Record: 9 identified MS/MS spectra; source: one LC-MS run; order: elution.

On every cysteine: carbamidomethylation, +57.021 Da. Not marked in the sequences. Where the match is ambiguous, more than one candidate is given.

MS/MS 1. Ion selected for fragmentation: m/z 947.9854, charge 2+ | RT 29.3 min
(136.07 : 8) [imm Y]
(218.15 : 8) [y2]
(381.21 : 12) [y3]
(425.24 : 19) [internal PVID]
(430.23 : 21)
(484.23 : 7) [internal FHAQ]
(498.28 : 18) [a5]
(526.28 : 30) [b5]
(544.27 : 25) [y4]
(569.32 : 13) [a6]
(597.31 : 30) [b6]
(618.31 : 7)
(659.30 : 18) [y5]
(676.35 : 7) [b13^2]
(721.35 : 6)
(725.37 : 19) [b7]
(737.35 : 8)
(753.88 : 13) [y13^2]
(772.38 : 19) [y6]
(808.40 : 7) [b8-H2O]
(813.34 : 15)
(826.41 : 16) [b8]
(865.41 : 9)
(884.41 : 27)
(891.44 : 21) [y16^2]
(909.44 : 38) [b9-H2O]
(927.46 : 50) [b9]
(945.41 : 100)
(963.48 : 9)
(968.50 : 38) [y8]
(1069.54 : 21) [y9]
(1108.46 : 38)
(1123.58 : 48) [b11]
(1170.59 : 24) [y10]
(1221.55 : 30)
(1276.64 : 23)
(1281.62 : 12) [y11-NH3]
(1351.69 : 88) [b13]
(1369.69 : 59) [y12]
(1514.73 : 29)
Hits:
  LGAFHAQTTPVIDYYAK 99%
Measured neutral mass: 1893.956 Da
Order not fixed by the main ion series: G2-F4, P10-V11, A16-K17

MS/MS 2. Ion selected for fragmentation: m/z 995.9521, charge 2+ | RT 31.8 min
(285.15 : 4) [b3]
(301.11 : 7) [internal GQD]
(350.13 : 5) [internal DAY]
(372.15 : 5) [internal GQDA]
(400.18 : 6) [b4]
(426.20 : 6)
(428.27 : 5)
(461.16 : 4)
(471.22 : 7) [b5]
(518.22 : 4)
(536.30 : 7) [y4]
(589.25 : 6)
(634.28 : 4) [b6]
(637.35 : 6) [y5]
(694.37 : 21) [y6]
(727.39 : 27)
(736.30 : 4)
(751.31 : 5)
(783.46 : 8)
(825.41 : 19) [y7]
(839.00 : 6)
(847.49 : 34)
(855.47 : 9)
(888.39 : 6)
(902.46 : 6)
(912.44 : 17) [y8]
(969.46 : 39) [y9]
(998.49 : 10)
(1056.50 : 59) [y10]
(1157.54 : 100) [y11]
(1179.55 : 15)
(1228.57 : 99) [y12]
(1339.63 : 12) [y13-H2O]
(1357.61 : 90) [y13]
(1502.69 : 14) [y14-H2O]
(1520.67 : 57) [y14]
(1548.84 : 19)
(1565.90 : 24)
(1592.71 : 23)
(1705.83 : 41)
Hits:
  VGQDAYEATSGSMGTFELK 99%
Measured neutral mass: 1989.890 Da
Order not fixed by the main ion series: V1-Q3, F16-K19

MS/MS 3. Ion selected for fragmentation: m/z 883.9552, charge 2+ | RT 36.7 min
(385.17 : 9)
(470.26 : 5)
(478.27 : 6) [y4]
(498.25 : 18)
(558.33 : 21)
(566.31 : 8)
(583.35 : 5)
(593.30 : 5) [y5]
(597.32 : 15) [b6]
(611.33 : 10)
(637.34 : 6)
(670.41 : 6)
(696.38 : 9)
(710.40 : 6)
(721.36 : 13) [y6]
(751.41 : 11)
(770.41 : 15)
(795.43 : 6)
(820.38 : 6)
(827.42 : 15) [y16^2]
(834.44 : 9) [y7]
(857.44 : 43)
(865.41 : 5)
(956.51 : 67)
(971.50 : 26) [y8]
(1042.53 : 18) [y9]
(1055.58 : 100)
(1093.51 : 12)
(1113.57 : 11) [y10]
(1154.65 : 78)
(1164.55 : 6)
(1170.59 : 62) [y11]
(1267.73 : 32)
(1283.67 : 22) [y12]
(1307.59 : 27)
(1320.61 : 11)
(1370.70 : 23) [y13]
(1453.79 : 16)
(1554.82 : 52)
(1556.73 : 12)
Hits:
  LPDASLGAAHIQDVFGR 99%
Measured neutral mass: 1765.896 Da
Order not fixed by the main ion series: P2-A4, V14-R17

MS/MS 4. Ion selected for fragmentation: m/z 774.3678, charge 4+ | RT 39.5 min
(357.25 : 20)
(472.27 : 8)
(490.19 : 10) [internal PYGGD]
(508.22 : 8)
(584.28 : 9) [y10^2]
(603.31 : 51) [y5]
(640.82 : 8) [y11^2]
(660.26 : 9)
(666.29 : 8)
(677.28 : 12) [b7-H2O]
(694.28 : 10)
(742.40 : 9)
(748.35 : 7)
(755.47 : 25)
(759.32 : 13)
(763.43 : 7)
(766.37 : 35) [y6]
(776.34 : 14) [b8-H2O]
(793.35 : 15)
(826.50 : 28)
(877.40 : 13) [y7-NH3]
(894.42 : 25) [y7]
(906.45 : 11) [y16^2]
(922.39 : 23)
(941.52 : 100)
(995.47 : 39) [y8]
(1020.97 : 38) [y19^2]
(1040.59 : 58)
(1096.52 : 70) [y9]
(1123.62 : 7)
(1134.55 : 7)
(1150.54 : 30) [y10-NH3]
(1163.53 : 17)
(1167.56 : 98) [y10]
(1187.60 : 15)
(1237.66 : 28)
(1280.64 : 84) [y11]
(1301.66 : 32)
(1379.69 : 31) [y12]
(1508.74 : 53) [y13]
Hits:
  TYTNAGSVPYGGDGFVEVLATTQYPHGHR 90%
Measured neutral mass: 3093.442 Da
Order not fixed by the main ion series: T1-Y10, G11-D13, G14-V16, P25-R29

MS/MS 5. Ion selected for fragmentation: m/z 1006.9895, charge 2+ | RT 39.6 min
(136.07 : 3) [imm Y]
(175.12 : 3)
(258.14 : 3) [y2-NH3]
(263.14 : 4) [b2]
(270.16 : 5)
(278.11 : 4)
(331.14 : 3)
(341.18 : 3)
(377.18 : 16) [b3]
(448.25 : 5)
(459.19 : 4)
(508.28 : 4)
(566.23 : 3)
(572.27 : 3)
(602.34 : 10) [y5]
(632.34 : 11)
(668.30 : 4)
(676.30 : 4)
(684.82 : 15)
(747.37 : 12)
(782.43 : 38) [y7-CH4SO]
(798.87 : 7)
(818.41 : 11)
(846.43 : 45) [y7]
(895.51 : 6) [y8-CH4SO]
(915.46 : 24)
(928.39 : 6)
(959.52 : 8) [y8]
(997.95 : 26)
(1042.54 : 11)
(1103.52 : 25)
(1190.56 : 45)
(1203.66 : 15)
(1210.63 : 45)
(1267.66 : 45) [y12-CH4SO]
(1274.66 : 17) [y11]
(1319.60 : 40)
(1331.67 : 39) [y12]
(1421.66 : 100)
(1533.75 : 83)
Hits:
  VYNFSAGPAM[+15.9949]LPM[+15.9949]DVLQK 90%
Measured neutral mass: 2011.964 Da
Order not fixed by the main ion series: V1-Y2, F4-A6, P8-M10, P12-M13, D14-K18

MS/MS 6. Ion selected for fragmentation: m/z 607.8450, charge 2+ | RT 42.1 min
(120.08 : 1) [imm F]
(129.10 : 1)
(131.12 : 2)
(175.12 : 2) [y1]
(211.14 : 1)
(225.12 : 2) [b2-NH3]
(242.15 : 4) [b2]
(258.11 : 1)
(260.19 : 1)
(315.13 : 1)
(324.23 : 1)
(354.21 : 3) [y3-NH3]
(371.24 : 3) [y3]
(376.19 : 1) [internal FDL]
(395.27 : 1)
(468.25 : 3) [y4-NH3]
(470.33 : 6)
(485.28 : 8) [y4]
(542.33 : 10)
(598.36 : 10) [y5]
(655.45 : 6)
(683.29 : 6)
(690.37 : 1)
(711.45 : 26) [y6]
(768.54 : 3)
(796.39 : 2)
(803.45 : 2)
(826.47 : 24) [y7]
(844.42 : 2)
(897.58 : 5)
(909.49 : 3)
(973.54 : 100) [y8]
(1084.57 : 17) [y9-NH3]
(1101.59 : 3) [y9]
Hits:
  LQFDLINPVR 99%
Measured neutral mass: 1213.675 Da
Order not fixed by the main ion series: P8-V9

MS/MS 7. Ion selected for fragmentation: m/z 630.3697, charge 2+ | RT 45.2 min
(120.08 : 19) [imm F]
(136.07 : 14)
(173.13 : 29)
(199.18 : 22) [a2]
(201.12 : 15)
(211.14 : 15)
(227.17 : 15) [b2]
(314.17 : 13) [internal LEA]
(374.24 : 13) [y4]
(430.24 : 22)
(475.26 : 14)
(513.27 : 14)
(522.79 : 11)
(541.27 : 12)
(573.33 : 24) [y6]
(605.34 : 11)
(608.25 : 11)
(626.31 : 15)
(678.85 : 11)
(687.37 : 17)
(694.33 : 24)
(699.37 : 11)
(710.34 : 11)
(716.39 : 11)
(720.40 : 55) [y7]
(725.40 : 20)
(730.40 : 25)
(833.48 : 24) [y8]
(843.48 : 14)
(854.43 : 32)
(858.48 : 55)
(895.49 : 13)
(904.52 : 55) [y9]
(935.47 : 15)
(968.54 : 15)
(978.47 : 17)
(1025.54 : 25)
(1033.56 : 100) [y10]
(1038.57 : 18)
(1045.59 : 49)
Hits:
  ILEALFAQAVGK 99%
Measured neutral mass: 1258.725 Da
Order not fixed by the main ion series: A7-Q8, A9-K12

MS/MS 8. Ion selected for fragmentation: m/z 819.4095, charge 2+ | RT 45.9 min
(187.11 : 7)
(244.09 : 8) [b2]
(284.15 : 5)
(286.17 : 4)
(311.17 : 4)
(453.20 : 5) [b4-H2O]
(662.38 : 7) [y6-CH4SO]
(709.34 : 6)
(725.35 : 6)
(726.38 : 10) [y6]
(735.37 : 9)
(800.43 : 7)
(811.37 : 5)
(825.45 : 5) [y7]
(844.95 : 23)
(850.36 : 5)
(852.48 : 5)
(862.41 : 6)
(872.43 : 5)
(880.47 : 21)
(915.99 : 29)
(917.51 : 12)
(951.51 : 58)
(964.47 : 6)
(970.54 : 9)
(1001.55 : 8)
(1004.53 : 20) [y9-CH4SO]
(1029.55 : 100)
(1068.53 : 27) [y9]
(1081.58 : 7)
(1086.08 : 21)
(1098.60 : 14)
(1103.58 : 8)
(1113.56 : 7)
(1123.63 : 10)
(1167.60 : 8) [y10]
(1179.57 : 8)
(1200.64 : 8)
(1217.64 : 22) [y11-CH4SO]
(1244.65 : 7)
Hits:
  ENINVNEVFM[+15.9949]TIAK 90%
Measured neutral mass: 1636.804 Da
Order not fixed by the main ion series: E1-N2, I3-N4, N6-E7, F9-K14

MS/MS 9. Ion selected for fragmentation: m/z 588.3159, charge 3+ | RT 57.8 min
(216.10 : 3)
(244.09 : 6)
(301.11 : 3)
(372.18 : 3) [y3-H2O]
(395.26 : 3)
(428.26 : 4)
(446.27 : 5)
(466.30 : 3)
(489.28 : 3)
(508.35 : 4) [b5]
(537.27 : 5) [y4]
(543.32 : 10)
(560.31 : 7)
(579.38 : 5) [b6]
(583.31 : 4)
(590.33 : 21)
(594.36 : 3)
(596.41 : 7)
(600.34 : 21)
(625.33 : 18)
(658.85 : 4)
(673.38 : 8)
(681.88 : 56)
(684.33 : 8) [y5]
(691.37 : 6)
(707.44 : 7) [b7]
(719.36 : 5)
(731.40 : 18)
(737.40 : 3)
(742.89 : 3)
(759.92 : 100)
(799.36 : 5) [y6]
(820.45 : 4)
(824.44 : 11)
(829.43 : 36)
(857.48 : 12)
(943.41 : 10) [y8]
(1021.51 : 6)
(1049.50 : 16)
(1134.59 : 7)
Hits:
  IPLLAAQLGSDFFQDK 90%
Measured neutral mass: 1761.926 Da
Order not fixed by the main ion series: I1-A5, G9-S10, F13-K16

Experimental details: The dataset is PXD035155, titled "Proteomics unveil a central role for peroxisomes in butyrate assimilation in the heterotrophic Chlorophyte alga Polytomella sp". The material is from Polytomella sp. SAG 198.80. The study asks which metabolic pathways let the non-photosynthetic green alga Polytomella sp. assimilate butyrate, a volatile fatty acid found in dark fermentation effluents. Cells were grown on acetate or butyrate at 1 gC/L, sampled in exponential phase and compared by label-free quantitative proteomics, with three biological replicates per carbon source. The sample: strain: SAG 198.80; material: cells; medium: HAP medium with acetate (1 gC/L); time: exponential growth phase. Digestion protease: trypsin. Spectra were acquired on Q Exactive HF.